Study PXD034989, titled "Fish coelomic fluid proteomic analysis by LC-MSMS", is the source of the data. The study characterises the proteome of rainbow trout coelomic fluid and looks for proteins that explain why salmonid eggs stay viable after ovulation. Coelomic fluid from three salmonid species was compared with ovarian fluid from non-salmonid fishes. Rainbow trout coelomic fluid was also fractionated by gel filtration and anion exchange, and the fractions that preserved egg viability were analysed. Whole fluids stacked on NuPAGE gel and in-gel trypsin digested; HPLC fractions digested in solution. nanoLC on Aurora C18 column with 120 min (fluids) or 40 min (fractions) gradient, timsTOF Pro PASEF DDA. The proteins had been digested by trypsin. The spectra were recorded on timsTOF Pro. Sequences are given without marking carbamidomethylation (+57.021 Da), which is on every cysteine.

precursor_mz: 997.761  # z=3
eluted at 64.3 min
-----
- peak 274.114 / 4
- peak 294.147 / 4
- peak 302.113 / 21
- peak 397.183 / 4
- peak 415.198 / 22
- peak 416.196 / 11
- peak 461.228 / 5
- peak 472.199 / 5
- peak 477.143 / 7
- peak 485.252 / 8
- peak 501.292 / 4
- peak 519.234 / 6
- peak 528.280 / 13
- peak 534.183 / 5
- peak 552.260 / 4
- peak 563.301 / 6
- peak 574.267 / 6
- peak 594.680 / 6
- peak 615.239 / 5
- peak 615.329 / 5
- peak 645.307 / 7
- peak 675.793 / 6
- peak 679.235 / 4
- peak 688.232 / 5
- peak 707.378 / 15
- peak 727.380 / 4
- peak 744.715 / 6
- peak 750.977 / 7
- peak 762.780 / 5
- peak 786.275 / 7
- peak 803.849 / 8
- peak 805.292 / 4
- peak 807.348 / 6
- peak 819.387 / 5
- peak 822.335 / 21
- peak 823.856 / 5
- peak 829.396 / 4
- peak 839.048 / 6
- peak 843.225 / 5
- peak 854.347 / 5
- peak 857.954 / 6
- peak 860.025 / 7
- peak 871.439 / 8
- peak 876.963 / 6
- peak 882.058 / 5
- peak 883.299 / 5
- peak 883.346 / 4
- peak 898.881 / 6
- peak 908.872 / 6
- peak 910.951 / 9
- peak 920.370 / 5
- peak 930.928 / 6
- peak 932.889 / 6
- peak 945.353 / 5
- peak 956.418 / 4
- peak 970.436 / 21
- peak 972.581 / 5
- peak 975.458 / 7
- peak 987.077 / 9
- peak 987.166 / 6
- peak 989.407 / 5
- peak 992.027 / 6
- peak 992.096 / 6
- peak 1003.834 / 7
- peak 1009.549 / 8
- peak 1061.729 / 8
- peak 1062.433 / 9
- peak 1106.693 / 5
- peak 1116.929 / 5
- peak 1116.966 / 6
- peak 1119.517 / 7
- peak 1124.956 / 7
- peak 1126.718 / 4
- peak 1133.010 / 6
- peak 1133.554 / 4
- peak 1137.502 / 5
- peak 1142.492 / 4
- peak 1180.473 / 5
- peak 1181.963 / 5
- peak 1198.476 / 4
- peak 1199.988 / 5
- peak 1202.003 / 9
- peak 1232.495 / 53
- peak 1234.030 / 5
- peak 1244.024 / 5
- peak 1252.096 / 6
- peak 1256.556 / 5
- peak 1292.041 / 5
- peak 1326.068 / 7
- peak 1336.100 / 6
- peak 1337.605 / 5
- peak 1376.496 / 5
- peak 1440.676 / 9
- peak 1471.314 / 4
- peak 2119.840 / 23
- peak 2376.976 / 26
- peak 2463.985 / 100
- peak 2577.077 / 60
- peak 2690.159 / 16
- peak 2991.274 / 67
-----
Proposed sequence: DWLISQQGSDGCFM(ox)QQGTLYHNDM(ox)K
Chance of being right: 90%
Could also be: none close
Modifications: oxidation on M14 and oxidation on M24 | Monoisotopic mass: 2990.2633 Da | Intensity explained: 45% | Bonds covered: 9 of 24 | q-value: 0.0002
Annotated peaks:
  294.147 y2
  519.234 y8++
  1124.956 y19++
  2376.976 y20
  2463.985 y21
  1232.495 y21++
  2577.077 y22
  2690.159 y23
  302.113 b2
  415.198 b3
  528.280 b4
  871.439 b7
  1292.041 b22++
  1180.473 y20-NH3++
  397.183 b3-H2O
  274.114 a2
  992.096 parent-NH3+++
  2991.274 parent